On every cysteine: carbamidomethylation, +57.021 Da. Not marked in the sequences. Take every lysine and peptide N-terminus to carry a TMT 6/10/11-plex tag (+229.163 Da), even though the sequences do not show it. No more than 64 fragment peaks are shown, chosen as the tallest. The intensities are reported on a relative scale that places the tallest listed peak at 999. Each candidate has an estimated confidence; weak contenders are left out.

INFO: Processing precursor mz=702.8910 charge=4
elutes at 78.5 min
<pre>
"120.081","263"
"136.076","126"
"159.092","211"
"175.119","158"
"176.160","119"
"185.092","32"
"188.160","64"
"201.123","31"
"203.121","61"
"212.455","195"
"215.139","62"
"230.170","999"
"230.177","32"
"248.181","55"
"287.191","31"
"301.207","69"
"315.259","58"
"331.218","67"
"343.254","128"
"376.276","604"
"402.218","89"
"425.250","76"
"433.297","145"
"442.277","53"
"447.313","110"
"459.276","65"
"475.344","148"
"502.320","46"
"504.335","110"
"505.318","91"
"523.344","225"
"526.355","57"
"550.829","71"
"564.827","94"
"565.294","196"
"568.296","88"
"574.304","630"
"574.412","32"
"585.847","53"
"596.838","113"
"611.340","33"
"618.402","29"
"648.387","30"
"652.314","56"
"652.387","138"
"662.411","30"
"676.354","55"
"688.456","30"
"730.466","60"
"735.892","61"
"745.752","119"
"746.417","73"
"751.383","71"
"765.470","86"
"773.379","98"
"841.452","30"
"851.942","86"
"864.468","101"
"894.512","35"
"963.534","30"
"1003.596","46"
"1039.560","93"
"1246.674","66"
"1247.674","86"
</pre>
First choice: TQDPAKAPNSPDVLEIEFK + a sodium ion in place of a proton (+21.982 Da) (site open) [90%]
Protein: Argininosuccinate synthase (Ass1, P16460)
Location: 210-228
Species: Mus musculus
Measured neutral mass: 2807.535 Da
Assignments:
Imm-F: 120.08
whole tag: 230.17
b1: 331.22
y1: 376.28
b2: 459.28
y2: 523.34
int. PAK: 526.36
b3: 574.30
b7++: 585.85
y3: 652.39
y16+++: 745.75
y4: 765.47
b12++: 851.94
y5: 894.51

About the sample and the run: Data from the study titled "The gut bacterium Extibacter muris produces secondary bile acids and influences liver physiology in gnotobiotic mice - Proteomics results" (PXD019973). Source organism: Mus musculus. Sample conditions: material: liver. Enzymatic digestion was performed using trypsin. Acquired on Q Exactive HF.